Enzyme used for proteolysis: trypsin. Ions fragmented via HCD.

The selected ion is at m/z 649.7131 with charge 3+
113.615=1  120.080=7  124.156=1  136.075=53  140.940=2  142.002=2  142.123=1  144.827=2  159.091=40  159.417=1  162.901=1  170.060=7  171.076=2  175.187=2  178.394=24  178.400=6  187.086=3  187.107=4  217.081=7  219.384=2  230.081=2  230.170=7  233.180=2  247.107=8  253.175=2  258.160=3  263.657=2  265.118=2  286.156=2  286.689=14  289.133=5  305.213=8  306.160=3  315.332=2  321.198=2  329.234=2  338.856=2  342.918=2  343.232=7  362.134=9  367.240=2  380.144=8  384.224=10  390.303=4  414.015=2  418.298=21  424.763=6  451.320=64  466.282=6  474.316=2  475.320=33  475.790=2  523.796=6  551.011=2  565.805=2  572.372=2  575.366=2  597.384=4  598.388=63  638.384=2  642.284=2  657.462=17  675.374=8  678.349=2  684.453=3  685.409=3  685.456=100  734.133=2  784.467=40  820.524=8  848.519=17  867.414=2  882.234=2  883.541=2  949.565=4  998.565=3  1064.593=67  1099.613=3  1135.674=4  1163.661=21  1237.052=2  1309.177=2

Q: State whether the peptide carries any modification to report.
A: Yes. Mods: a TMTpro tag on the N-terminus and a TMTpro tag on K11.

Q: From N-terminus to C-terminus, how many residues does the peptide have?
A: Length: 11 residues.

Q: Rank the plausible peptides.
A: [TMTpro]-LGPLYTDVWFK[TMTpro]
Posterior probability: 99%

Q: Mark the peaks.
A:
120.080: F immonium
136.075: Y immonium
159.091: W immonium
217.081: internal-TD
247.107: internal-YT-H2O
258.160: internal-VW-CO
265.118: internal-YT
286.156: internal-VW
305.213: cleaved tag
362.134: internal-YTD-H2O
380.144: internal-YTD
384.224: y3-NH3++
390.303: a1
418.298: b1
451.320: y1
475.320: b2
572.372: b3
598.388: y2
657.462: a4
685.456: b4
784.467: y3
820.524: a5
848.519: b5
883.541: y4
949.565: b6
998.565: y5
1064.593: b7
1099.613: y6
1135.674: a8
1163.661: b8